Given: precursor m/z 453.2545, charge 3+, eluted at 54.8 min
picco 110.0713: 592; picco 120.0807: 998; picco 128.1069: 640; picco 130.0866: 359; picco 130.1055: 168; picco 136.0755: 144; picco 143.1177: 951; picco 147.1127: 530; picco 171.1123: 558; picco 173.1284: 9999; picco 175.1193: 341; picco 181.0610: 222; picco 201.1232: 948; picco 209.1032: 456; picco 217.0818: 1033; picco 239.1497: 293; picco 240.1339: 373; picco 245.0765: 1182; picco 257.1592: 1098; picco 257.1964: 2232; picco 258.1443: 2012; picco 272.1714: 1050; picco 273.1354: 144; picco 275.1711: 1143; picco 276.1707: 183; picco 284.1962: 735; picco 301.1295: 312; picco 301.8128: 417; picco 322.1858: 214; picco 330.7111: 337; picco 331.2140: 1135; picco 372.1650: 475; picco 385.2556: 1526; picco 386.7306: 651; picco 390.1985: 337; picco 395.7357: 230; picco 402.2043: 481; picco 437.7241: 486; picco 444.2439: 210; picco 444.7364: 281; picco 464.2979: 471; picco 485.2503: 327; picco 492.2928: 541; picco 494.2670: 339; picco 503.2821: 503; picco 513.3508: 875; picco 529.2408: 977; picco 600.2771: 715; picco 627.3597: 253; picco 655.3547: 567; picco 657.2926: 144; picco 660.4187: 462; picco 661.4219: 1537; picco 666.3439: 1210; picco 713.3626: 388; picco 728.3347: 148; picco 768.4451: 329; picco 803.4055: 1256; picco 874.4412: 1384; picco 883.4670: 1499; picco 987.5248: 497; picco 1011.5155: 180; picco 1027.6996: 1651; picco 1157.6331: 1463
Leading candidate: SIGLIAHYLDQK
Estimated confidence: 99%
Also possible: n/a
Calculated mass: 1356.7402 Da; Share of listed intensity explained: 57%; Source protein: ATP citrate synthase (acl1, A0A8S8ZNB4); Location: 626-637; Taxon: Sordaria macrospora; Observed mass: 1356.742 Da
Peak labels:
m/z 147.1127: y1
m/z 275.1711: y2
m/z 390.1985: y3
m/z 503.2821: y4
m/z 666.3439: y5
m/z 803.4055: y6
m/z 402.2043: y6^2
m/z 874.4412: y7
m/z 437.7241: y7^2
m/z 987.5248: y8
m/z 494.2670: y8^2
m/z 1157.6331: y10
m/z 201.1232: b2
m/z 258.1443: b3
m/z 130.0866: y1-17
m/z 257.1592: y2-18
m/z 240.1339: b3-18
m/z 173.1284: a2
m/z 143.1177: int IG-28
m/z 171.1123: int IG
m/z 209.1032: int AH
m/z 273.1354: int HY-28
m/z 284.1962: int IGL
m/z 301.1295: int HY
m/z 322.1858: int IAH
m/z 372.1650: int AHY
m/z 485.2503: int IAHY
m/z 529.2408: int HYLD
m/z 110.0713: immonium H
m/z 136.0755: immonium Y

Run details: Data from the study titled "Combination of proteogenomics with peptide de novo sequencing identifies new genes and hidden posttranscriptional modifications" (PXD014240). Species: Sordaria macrospora. Proteins were cut into peptides with trypsin.